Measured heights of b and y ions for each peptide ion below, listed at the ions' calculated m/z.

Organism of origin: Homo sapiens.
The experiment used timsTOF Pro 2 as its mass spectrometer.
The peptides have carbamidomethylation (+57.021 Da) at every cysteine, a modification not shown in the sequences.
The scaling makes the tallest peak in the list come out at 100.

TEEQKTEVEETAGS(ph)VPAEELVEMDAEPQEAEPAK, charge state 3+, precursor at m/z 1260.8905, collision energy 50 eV
peak(147.113, 73) "y1"
peak(315.203, 71) "y3"
peak(444.245, 100) "y4"
peak(515.282, 99) "y5"
peak(616.294, 84) "b5"
peak(644.325, 80) "y6"
peak(717.341, 13) "b6"
peak(772.384, 61) "y7"
peak(846.384, 79) "b7"
peak(869.436, 52) "y8"
peak(945.452, 64) "b8"
peak(1041.980, 29) "y19^2+"
peak(1069.516, 92) "y10"
peak(1074.495, 83) "b9"
peak(1184.543, 88) "y11"
peak(1203.525, 43) "y22^2+"
peak(1203.538, 67) "b10"
peak(1304.585, 64) "b11"
peak(1315.583, 27) "y12"
peak(1444.626, 45) "y13"
peak(1543.694, 24) "y14"
peak(1656.779, 77) "y15"
peak(1785.821, 43) "y16"
peak(1914.864, 29) "y17"

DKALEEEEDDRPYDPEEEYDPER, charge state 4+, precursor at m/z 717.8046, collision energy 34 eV
peak(175.119, 58) "y1"
peak(201.111, 100) "y3^2+"
peak(401.214, 78) "y3"
peak(428.250, 53) "b4"
peak(679.305, 35) "y5"
peak(714.318, 24) "b12^2+"
peak(808.347, 58) "y6"
peak(937.390, 17) "y7"
peak(1163.485, 36) "y9"
peak(1347.546, 38) "b22^2+"
peak(1427.629, 29) "b12"

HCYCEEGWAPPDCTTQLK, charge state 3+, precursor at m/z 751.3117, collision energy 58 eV
peak(298.097, 85) "b2"
peak(461.160, 33) "b3"
peak(489.303, 54) "y4"
peak(530.261, 73) "y9^2+"
peak(565.779, 64) "y10^2+"
peak(590.351, 54) "y5"
peak(597.211, 38) "b9^2+"
peak(621.191, 17) "b4"
peak(750.233, 39) "b5"
peak(750.381, 26) "y6"
peak(865.408, 38) "y7"
peak(879.276, 14) "b6"
peak(896.387, 35) "y15^2+"
peak(936.297, 100) "b7"
peak(962.461, 35) "y8"
peak(1059.514, 57) "y9"
peak(1122.377, 49) "b8"
peak(1130.551, 17) "y10"
peak(1193.414, 18) "b9"
peak(1316.630, 30) "y11"